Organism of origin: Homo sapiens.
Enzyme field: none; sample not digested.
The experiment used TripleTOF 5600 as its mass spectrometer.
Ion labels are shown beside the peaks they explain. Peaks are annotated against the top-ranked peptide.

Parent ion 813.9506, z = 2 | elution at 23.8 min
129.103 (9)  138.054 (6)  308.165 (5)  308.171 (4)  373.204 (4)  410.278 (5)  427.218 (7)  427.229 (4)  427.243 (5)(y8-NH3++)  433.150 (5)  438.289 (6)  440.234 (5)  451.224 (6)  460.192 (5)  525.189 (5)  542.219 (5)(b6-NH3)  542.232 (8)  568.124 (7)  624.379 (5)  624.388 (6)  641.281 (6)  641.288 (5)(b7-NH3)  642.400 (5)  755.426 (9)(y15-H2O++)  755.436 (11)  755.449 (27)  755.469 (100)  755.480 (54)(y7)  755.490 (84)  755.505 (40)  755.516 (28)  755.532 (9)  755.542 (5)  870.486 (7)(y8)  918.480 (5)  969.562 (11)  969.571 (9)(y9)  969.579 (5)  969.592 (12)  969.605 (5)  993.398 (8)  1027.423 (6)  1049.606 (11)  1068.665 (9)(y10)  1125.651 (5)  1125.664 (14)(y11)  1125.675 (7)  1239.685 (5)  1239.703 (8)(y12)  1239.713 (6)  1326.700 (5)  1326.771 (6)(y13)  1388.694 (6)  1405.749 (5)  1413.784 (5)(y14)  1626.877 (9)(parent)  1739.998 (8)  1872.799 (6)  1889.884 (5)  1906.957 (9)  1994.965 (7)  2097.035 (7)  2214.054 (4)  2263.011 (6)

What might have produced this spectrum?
{"VNSSNGVVDPRAISVL": 0.99}

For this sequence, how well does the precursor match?
Taking 813.9441 as the calculated m/z, the error equals +8.0 ppm.

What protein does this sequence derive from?
Ubiquitin-conjugating enzyme E2 variant 1 (UBE2V1, Q13404), residues 93 to 108.